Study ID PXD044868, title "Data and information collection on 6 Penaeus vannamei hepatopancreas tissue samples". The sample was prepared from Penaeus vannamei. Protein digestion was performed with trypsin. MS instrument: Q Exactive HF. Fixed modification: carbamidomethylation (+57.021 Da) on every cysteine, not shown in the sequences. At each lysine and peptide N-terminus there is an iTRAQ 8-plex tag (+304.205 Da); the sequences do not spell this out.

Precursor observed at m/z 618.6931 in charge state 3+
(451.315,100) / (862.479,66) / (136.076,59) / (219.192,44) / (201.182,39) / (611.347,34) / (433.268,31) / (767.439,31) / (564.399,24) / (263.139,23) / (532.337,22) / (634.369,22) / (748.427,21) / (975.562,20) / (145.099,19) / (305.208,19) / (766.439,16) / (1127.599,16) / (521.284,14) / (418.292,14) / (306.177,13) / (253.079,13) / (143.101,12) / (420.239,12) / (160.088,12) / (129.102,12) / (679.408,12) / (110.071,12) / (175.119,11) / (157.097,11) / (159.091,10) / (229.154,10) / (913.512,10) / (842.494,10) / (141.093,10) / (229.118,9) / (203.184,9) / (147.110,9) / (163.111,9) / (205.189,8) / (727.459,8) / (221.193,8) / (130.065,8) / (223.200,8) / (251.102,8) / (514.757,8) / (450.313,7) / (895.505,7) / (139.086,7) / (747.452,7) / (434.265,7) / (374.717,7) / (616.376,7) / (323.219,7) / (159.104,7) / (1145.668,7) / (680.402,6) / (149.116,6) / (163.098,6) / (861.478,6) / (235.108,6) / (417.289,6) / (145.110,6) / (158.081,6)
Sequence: QVFSFVDYIK, probability 0.99
Elemental formula: C75[13C]14H136N18[15N]2O22; Calculated mass: 1853.0548 Da; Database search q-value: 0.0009; Taxon: Penaeus vannamei; Order not shown by the fragments: none
Marked peaks: imm. Y = 136.076, b(1) = 433.268, y(1) = 451.315, b(2) = 532.337, y(2) = 564.399, b(3) = 679.408, y(3) = 727.459, b(4)-H2O = 748.427, b(4) = 766.439, y(4) = 842.494, b(5)-H2O = 895.505, b(5) = 913.512, b(7) = 1127.599
Likely interfering peptide: DTILDIIGVCK/3 at m/z 619.03, with b(2) = 521.284, y(2) = 611.347, b(3) = 634.369, b(4) = 747.452, y(4) = 767.439, b(5) = 862.479, b(6) = 975.562, b(8) = 1145.668